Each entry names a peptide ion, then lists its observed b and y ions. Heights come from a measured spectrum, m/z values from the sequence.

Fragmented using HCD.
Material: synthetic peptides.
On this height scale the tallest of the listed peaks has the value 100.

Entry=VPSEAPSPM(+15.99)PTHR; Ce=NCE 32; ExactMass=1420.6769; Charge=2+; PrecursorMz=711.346
# m/z	Relative	label
175.119	8	y1
197.128	15	b2
284.160	7	b3
312.178	2	y2
377.687	10	y6^2
413.203	18	b4
421.203	2	y7^2
469.729	17	y8^2
484.240	28	b5
510.278	14	y4
569.769	1	y10^2
581.293	3	b6
613.285	4	y11^2
661.812	42	y12^2
668.325	3	b7
754.366	15	y6
841.398	7	y7
912.413	2	b9
938.451	100	y8
1009.488	16	y9
1138.531	5	y10
1225.563	16	y11
1322.616	2	y12

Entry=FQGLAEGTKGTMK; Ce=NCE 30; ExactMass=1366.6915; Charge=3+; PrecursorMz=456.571
# m/z	Relative	label
147.113	38	y1
276.134	41	b2
278.153	12	y2
333.156	6	b3
361.697	20	y7^2
379.201	3	y3
426.218	18	y8^2
436.222	29	y4
461.737	78	y9^2
518.279	15	y10^2
546.790	100	y11^2
564.317	14	y5
610.819	11	y12^2
646.320	2	b6
665.365	13	y6
722.387	83	y7
851.429	47	y8
922.466	69	y9
1092.572	2	y11

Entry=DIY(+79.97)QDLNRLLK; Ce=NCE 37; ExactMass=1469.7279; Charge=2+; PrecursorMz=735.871
# m/z	Relative	label
147.113	61	y1
229.118	63	b2
260.197	30	y2
373.281	9	y3
472.148	48	b3
529.382	13	y4
549.734	27	b8^2
600.207	8	b4
621.816	27	y9^2
643.425	46	y5
678.358	11	y10^2
715.233	14	b5
756.509	78	y6
871.536	100	y7
999.595	68	y8
1098.462	21	b8
1211.546	16	b9
1242.624	53	y9
1324.630	10	b10

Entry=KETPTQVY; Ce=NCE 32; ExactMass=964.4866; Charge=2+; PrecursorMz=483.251
# m/z	Relative	label
182.081	100	y1
258.145	8	b2
279.150	4	b5^2
281.150	22	y2
343.179	2	b6^2
359.193	23	b3
409.208	3	y3
456.245	5	b4
510.256	2	y4
557.293	14	b5
685.352	66	b6
784.420	24	b7

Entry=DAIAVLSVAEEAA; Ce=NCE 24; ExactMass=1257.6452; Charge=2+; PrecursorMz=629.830
# m/z	Relative	label
161.092	45	y2
187.071	21	b2
290.135	13	y3
300.155	83	b3
371.193	79	b4
419.177	10	y4
470.261	100	b5
490.214	25	y5
583.345	56	b6
589.283	10	y6
670.377	20	b7
676.315	26	y7
769.445	10	b8
789.399	40	y8
840.483	15	b9
888.467	9	y9
959.504	8	y10
969.525	13	b10
1098.568	16	b11
1169.605	2	b12

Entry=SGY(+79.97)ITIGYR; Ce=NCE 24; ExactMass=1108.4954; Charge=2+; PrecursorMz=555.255
# m/z	Relative	label
145.061	17	b2
175.119	12	y1
338.182	9	y2
388.090	100	b3
395.204	96	y3
483.228	3	y7^2
501.174	36	b4
508.288	42	y4
511.739	21	y8^2
602.222	24	b5
609.336	99	y5
715.306	9	b6
722.420	60	y6
772.328	3	b7
935.391	4	b8
965.449	30	y7
1022.471	3	y8